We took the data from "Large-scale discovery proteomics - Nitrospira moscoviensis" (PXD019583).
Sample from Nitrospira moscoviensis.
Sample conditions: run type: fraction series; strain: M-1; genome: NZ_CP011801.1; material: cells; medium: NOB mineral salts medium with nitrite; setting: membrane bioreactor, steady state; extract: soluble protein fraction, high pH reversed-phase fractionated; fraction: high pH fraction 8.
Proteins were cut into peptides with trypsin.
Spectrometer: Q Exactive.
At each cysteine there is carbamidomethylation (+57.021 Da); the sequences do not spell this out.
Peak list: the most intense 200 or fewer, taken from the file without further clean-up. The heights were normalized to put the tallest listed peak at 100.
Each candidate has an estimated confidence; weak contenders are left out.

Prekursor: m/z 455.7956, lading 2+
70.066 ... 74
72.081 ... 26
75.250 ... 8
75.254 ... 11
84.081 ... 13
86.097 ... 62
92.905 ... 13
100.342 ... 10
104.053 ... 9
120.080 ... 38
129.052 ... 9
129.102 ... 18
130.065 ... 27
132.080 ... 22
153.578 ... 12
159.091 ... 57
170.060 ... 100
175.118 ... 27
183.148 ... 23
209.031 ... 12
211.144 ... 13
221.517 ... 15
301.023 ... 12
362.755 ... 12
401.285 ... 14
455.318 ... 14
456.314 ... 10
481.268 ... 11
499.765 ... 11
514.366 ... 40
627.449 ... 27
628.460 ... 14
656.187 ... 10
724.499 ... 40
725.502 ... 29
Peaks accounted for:
175.12,y1 +R
401.29,y3 +IL
514.37,y4 +L
627.45,y5 +L
724.50,y6 +P
362.76,y6²⁺
183.15,PL-CO internal
211.14,PL internal
70.07,imm P
86.10,imm L/I
159.09,imm W
725.50,y6 13C
Assignment: WPLLILR - almost certain
Modifications: none
Chemical formula: C46H75N11O8
Calculated mass: 909.5800 Da
Mass error: -3.7 ppm
Share of listed intensity explained: 50%
Backbone bonds with an ion: 5 of 6
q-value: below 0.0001
Protein match: D-xylulose 5-phosphate/D-fructose 6-phosphate phosphoketolase (xfp, A0A0K2GDM8)
Location: 286-292
Organism: Nitrospira moscoviensis
Measured neutral mass: 909.577 Da
Residues the ladder does not order: none